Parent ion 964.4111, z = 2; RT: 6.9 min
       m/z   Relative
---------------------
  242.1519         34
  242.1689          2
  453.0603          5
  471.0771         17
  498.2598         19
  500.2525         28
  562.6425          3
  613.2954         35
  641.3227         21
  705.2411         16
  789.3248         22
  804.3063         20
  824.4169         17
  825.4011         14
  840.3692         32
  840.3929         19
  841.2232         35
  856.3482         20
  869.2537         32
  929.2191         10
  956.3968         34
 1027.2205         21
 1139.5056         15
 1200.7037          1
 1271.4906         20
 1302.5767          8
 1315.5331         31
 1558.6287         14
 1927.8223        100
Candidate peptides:
- (+57.02)-ALEQNPDDAQYYC(+57.02)QR	0.35
- another sequence or form	0.65
Ion assignments: prec (1927.8223) | b5 (613.2954) | b2 (242.1519) | y10 (1315.5331) | y5 (789.3248) | b10 (1139.5056) | b11 (1302.5767)

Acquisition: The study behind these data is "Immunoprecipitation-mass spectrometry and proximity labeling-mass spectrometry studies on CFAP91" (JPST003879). This one is from Mus musculus. The sample: method: nanoLC-MS/MS, timsTOF Pro. Protease for the digest: trypsin.